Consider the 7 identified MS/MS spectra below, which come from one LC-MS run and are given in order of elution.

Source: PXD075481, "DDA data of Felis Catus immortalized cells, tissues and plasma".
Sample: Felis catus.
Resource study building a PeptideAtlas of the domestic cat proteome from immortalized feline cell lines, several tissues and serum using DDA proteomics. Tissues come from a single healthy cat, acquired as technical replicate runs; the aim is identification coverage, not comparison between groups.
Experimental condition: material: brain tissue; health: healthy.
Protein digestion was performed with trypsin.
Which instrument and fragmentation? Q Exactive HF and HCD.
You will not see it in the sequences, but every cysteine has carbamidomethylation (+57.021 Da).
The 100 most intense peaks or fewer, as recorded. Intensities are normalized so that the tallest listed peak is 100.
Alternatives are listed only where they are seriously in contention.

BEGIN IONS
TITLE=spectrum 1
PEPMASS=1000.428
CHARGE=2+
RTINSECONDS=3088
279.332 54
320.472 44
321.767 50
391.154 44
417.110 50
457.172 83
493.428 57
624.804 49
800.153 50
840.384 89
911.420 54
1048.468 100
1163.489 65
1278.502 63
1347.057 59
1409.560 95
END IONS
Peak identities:
  840.38 y8
  911.42 y9
  1048.47 y10
  1163.49 y11
  1278.50 y12
  1409.56 y13
  391.15 b3
Peptide call: QDFTVMDDHAGTYGTGER, high, 90%
Matched intensity: 51%; Bonds covered: 7 of 17; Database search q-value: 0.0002; Measured neutral mass: 1998.841 Da

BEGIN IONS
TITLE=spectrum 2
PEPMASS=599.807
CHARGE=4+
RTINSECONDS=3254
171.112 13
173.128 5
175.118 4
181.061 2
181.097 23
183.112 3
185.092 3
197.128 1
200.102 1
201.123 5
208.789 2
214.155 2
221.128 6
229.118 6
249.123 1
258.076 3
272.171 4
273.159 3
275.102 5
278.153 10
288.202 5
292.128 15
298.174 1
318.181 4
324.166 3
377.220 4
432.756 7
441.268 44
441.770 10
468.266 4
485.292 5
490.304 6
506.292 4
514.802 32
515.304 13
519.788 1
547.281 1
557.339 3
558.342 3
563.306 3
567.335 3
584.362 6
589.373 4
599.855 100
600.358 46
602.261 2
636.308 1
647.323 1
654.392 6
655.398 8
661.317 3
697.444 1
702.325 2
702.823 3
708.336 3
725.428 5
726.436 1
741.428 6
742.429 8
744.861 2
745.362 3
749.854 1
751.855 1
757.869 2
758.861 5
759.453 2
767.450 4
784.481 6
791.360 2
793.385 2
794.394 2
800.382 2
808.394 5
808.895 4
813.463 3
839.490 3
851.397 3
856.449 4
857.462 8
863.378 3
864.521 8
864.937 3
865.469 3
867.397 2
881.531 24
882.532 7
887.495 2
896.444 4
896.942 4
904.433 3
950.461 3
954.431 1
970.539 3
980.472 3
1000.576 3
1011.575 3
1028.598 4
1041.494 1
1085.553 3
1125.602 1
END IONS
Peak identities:
  278.15 y2
  377.22 y3
  490.30 y4
  589.37 y5
  813.46 y7
  519.79 y9 2+
  1125.60 y10
  563.31 y10 2+
  896.44 y15 2+
  292.13 b2
  636.31 b10 2+
  275.10 b2-NH3
  896.94 y15 2+ M+1
Peptide call: YQLSIHEREDSPQSHVLVMK, high, 90%
Matched intensity: 10%; Bonds covered: 9 of 19; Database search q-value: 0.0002; Measured neutral mass: 2395.199 Da

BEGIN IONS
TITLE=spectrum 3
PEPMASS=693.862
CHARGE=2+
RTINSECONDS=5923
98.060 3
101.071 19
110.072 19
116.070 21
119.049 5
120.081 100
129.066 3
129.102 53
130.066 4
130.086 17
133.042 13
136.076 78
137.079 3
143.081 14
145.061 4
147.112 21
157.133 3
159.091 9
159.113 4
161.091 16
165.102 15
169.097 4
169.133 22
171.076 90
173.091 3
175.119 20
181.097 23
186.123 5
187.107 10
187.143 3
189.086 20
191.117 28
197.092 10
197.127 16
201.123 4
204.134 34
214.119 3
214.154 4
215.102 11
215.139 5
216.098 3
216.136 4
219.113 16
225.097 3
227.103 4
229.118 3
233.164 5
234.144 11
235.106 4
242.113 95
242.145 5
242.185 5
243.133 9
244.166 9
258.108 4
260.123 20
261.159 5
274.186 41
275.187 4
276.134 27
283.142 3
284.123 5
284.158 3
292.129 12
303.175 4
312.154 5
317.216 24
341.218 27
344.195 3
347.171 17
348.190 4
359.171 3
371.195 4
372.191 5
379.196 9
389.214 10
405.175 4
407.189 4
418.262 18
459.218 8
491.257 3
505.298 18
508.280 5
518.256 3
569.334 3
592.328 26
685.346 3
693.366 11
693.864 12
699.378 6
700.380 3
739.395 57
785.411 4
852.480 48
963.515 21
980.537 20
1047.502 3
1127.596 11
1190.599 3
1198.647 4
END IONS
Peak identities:
  147.11 y1
  204.13 y2
  317.22 y3
  418.26 y4
  505.30 y5
  592.33 y6
  739.40 y7
  852.48 y8
  980.54 y9
  1127.60 y10
  1198.65 y11
  189.09 b2
  260.12 b3
  407.19 b4
  129.10 y1-H2O
  130.09 y1-NH3
  186.12 y2-H2O
  187.11 y2-NH3
  963.52 y9-NH3
  171.08 b2-H2O
  242.11 b3-H2O
  161.09 a2
  379.20 a4
  685.35 prec-NH3 2+
  693.86 prec 2+
  173.09 TA internal
  187.14 TL-CO internal
  191.12 AF-CO internal
  197.13 TL-H2O internal
  215.14 TL internal
  219.11 AF internal
  233.16 LF-CO internal
  235.11 FS internal
  261.16 LF internal
  276.13 FQ internal
  347.17 AFQ internal
  348.19 LFS internal
  389.21 FQL internal
  101.07 immonium Q
  120.08 immonium F
Peptide call: STAFQLFSSTLGK, very high, 99%
Matched intensity: 63%; Bonds covered: 11 of 12; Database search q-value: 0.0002; Measured neutral mass: 1385.709 Da

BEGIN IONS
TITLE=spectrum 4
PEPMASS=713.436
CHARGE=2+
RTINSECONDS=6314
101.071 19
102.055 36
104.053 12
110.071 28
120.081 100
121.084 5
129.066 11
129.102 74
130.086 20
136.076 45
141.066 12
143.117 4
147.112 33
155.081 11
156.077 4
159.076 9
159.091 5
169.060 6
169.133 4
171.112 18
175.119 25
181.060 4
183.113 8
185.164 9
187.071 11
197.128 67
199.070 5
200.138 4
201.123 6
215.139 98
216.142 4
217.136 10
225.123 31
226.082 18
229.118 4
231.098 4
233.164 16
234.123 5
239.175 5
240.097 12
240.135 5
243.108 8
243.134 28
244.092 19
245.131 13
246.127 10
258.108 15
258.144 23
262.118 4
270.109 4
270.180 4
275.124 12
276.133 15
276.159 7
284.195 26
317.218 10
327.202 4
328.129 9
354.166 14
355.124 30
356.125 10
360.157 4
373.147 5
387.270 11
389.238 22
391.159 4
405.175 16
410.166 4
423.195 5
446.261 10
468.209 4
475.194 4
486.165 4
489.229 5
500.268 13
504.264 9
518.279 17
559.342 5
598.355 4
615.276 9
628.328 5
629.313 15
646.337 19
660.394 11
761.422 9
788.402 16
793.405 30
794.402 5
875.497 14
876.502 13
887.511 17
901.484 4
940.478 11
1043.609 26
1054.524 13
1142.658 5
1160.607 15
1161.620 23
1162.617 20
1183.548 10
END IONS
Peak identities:
  147.11 y1
  317.22 y3
  446.26 y4
  559.34 y5
  660.39 y6
  887.51 y8
  1043.61 y10
  1142.66 y11
  171.11 b2
  284.20 b3
  129.10 y1-H2O
  130.09 y1-NH3
  143.12 a2
  102.06 immonium E
Peptide call: LGLVGVNLTLEGIK, high, 90%
Matched intensity: 20%; Bonds covered: 9 of 13; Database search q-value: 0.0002; Measured neutral mass: 1424.857 Da
Another precursor seems to contribute: EGADMLMVKPGMPYLDIVR/3 at m/z 712.37, with y1 175.12, b2 187.07, b3 258.11, y3 387.27, y7 875.50, y10 1160.61

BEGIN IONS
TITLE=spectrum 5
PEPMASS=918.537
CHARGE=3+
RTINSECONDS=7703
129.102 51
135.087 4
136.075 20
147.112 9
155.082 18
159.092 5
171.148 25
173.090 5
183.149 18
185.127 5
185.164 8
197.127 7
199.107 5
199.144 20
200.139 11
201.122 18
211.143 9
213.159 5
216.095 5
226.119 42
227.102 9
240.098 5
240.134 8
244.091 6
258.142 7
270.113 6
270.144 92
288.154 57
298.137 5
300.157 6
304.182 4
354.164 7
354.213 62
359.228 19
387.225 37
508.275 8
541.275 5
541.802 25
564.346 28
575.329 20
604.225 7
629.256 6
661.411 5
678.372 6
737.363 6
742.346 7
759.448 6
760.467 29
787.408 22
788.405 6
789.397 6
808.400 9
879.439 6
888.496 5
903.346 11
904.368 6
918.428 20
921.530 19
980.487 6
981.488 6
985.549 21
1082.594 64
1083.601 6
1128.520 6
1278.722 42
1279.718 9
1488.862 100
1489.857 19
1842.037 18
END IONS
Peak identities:
  575.33 y5
  759.45 y7
  888.50 y8
  985.55 y9
  1082.59 y10
  541.80 y10 2+
  1278.72 y12
  1488.86 y14
  1842.04 y18
  921.53 y18 2+
  288.15 b3
  387.23 b4
  270.14 b3-H2O
  359.23 a4
  155.08 PG internal
  183.15 PI-CO internal
  185.13 LA internal
  185.16 LV-CO internal
  197.13 PV internal
  199.11 PE-CO internal
  200.14 AK internal
  201.12 SL internal
  211.14 PI internal
  213.16 LV internal
  226.12 PGA internal
  227.10 PE internal
  354.21 PGAK internal
  508.28 PPELA internal
  564.35 PIPGAK internal
  1083.60 y10 M+1
  1279.72 y12 M+1
  1489.86 y14 M+1
Peptide call: SSLVISDPIPGAKPLPVPPELAPFVGR, high, 90%
Matched intensity: 69%; Bonds covered: 10 of 26; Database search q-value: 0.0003; Measured neutral mass: 2752.589 Da

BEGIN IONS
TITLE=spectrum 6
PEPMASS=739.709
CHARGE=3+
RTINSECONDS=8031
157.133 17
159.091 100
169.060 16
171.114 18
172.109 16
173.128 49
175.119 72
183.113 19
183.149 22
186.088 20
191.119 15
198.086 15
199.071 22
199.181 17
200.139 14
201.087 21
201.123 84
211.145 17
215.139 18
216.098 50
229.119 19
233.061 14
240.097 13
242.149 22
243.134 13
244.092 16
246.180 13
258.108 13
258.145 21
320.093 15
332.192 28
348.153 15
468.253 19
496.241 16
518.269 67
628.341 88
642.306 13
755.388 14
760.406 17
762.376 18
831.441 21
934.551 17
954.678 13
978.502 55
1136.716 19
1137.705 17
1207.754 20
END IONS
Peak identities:
  332.19 y3
  518.27 y4
  760.41 y6
  831.44 y7
  978.50 y8
  242.15 b2
  642.31 b6
  755.39 b7
  258.15 y2-NH3
  348.15 EFA internal
  159.09 immonium W
Peptide call: LQEEAALLNQEFAEIWGQK, high, 90%
Matched intensity: 30%; Bonds covered: 8 of 18; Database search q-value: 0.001; Measured neutral mass: 2216.105 Da

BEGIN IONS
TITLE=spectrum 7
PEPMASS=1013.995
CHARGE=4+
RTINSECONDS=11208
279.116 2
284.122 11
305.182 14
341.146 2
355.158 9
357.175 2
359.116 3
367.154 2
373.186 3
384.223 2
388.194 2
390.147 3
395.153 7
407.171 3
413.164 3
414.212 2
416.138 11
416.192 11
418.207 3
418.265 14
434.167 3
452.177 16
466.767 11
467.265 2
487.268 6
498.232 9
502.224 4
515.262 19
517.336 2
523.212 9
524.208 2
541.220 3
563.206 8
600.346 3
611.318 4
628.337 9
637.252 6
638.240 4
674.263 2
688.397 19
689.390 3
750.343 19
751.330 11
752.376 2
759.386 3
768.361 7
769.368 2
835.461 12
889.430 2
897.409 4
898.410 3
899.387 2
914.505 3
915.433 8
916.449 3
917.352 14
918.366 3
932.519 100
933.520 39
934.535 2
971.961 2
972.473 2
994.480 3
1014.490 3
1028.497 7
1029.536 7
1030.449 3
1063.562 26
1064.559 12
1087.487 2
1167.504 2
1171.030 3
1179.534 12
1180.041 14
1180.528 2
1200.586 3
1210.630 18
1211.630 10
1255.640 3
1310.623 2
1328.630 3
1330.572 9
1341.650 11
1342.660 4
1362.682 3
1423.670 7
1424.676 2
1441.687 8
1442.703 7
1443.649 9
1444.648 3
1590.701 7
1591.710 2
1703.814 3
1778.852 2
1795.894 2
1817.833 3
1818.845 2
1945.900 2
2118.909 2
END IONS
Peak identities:
  305.18 y3
  418.27 y4
  517.34 y5
  688.40 y7
  835.46 y8
  932.52 y9
  466.77 y9 2+
  1063.56 y10
  1210.63 y11
  1341.65 y12
  284.12 b3
  413.16 b4
  541.22 b6
  768.36 b8
  915.43 b9
  1028.50 b10
  1328.63 b12
  1441.69 b13
  1795.89 b16
  971.96 b17 2+
  1179.53 b21 2+
  914.51 y9-H2O
  395.15 b4-H2O
  452.18 b5-H2O
  523.21 b6-H2O
  637.25 b7-H2O
  638.24 b7-NH3
  750.34 b8-H2O
  751.33 b8-NH3
  897.41 b9-H2O
  1310.62 b12-H2O
  1423.67 b13-H2O
  1778.85 b16-NH3
  889.43 b16-H2O 2+
  1171.03 b21-NH3 2+
  279.12 MF internal
  341.15 GPEG internal
  355.16 PQE internal
  357.18 QDI internal
  359.12 DQD internal
  384.22 GNVI internal
  407.17 QMF internal
  414.21 IYH internal
  416.14 GDQD internal
  416.19 PFGN internal
  418.21 FGNV internal
  502.22 PQEF internal
  515.26 PFGNV internal
  467.27 y9 2+ M+1
  769.37 b8 M+1
  898.41 b9-H2O M+1
  933.52 y9 M+1
  1064.56 y10 M+1
  1180.04 b21 2+ M+1
  1211.63 y11 M+1
  1342.66 y12 M+1
  1424.68 b13-H2O M+1
Peptide call: EGPEGANLFIYHLPQEFGDQDILQMFMPFGNVISAK, very high, 99%
Matched intensity: 76%; Bonds covered: 20 of 35; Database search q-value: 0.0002; Measured neutral mass: 4051.951 Da